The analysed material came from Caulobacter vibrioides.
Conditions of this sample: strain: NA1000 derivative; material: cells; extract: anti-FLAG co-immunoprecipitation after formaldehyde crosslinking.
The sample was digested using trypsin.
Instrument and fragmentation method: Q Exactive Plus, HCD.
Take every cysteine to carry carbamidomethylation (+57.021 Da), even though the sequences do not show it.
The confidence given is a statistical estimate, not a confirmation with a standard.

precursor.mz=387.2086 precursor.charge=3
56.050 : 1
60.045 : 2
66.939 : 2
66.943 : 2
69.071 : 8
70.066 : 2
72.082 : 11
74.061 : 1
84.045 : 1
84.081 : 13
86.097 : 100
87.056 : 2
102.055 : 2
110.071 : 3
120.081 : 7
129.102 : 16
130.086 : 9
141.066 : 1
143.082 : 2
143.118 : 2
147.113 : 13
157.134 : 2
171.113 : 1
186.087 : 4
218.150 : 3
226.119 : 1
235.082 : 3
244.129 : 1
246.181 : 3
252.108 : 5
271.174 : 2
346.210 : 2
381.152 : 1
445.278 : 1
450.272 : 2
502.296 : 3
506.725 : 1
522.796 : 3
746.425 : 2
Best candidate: SMKPAEALANK
Conf.: low
Observed mass: 1158.604 Da
Annotation: 147.113 -> y1, 74.061 -> y1²⁺, 445.278 -> y4, 129.102 -> y1-H2O, 130.086 -> y1-NH3, 244.129 -> y2-NH3, 60.045 -> a1, 186.087 -> int. AN, 70.066 -> imm. P, 84.045 -> imm. E-H2O, 84.081 -> imm. K-NH3, 86.097 -> imm. L/I, 87.056 -> imm. N, 102.055 -> imm. E